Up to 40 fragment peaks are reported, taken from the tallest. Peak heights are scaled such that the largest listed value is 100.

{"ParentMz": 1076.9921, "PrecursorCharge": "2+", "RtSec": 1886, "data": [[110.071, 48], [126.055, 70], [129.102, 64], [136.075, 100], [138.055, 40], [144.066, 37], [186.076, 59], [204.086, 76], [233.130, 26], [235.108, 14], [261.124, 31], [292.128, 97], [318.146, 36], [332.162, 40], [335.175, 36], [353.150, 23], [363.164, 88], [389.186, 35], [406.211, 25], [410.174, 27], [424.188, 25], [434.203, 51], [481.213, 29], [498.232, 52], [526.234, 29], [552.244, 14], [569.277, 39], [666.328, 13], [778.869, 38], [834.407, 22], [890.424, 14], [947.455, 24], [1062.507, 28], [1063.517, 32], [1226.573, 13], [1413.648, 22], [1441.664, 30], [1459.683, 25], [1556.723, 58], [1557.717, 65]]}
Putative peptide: AGYAYAPYAYGGPKYYGSHP
Estimated confidence: high, 90%
Runners-up: none found
PTMs: none; Formula: C104H133N23O28; Bonds covered: 6 of 19; Protein: Cuticle protein 12.5-like (LOC103520723, A0A3Q0JK44); Location: 140-159; Taxon: Diaphorina citri; Precursor neutral mass: 2151.970 Da; Order taken from the database: A1-Y3, Y8-Y10, G11-P20
Ions assigned:
y(10)+	1062.507
y(13)+	1459.683
y(14)+	1556.723
y(14)++	778.869
b(3)+	292.128
b(4)+	363.164
b(5)+	526.234
y(13)-H2O+	1441.664
b(14)-NH3+	1413.648
a(4)+	335.175
int(YAP)	332.162
imm(H)	110.071
imm(Y)	136.075
y(10)+ M+1	1063.517
y(14)+ M+1	1557.717

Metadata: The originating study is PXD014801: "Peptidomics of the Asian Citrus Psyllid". Sample organism: Diaphorina citri. These are peptides measured without any protease digest. Acquired on Orbitrap Fusion Lumos.